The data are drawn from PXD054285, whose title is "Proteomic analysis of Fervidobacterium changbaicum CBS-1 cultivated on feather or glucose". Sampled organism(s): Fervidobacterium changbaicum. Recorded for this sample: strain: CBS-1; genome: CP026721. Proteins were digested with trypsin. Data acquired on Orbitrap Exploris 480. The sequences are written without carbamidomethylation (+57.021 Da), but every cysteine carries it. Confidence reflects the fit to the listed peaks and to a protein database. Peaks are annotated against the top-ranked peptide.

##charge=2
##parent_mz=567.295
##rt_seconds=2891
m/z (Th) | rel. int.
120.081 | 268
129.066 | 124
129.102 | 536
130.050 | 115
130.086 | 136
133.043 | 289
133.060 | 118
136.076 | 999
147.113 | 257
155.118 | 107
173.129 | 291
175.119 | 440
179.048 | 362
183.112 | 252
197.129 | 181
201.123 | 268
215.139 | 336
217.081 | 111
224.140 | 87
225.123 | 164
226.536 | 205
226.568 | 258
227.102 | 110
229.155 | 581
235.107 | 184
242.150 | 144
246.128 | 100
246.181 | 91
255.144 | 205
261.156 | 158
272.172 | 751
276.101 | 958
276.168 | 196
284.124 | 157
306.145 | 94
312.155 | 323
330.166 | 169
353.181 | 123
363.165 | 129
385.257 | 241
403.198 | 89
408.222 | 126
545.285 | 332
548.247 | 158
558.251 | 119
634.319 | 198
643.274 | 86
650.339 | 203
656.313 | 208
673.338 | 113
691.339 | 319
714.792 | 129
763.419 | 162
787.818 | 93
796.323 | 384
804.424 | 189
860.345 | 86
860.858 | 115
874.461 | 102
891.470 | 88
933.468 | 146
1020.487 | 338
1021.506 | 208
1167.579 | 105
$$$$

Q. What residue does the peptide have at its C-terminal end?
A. Asparagine, symbol N.

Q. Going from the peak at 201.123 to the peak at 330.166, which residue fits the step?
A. The residue mass of glutamate (E) is 129.043, which matches the gap of 129.043.

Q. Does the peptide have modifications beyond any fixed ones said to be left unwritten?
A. No, nothing to report.

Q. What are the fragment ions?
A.
ion	m/z
y1	133.060
y2	261.156
y3	408.222
y5	634.319
y6	691.339
y7	804.424
y8	933.468
y9	1020.487
b2	201.123
b3	330.166
y6-H2O	673.338
b2-H2O	183.112
b3-H2O	312.155
a2	173.129
int. GPE	284.124
immonium F	120.081

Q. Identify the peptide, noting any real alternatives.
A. {"ISELGPEFKN": "secure"}